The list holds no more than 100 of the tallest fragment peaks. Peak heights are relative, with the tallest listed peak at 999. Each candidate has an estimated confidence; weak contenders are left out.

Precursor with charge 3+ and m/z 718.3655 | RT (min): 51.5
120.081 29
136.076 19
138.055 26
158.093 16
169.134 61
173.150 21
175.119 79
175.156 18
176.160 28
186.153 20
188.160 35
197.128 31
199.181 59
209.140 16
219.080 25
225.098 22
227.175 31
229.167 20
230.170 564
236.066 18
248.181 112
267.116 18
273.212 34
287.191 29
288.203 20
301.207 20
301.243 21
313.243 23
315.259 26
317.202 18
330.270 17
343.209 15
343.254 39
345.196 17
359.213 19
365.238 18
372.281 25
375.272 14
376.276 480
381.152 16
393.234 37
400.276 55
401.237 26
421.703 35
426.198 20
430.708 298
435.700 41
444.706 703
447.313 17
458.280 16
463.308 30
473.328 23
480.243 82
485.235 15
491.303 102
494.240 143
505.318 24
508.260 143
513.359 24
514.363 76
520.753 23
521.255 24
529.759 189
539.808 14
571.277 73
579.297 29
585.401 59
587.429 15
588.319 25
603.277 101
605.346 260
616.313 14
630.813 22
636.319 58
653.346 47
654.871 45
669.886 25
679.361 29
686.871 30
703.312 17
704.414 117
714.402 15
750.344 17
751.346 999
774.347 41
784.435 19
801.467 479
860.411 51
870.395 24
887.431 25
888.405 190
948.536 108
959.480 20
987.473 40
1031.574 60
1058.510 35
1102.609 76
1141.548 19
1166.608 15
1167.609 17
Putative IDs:
  [+229.1629]-YDAGDHVAM[+15.9949]FPVNDK[+229.1629]: 99%
Modifications: a TMT 6/10/11-plex tag on the N-terminus, oxidation on M9 and a TMT 6/10/11-plex tag on K15; Formula: C90[13C]8H147N21[15N]2O29S; Calculated mass: 2152.0665 Da; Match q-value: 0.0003; Neutral mass: 2152.075 Da; Order taken from the database: none
Marked peaks:
- 751.346: b5
- 444.706: b6(2+)
- 230.170: cleaved tag
- 376.276: y1
- 801.467: y5
- 605.346: y3
- 888.405: b6
- 529.759: b8(2+)
- 508.260: b2
- 494.240: b7(2+)
- 704.414: y4
- 948.536: y6
- 491.303: y2
- 603.277: b9(2+)
- 1102.609: y8-CH4SO
- 169.134: int. PV-CO
- 1031.574: y7-CH4SO
- 636.319: b4
- 860.411: a6
- 435.700: b6-H2O(2+)
- 987.473: b7
- 393.234: b1
- 1058.510: b8
- 197.128: int. PV
- 579.297: b3
- 120.081: Imm-F
- 401.237: y5(2+)
- 219.080: int. AM[+15.9949]
- 588.319: y3-NH3
- 870.395: b6-H2O
- 521.255: b8-H2O(2+) isotope
- 520.753: b8-H2O(2+)
- 426.198: int. PVND
- 959.480: a7
- 1141.548: b9-CH4SO
- 136.076: Imm-Y
- 784.435: y5-NH3
- 365.238: a1
- 1167.609: y8 isotope
- 381.152: int. AGDH
- 485.235: b7-H2O(2+)
- 1166.608: y8

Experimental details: Material from Drosophila melanogaster was analysed. Cleavage enzyme: trypsin. These are HCD spectra acquired on Orbitrap Fusion.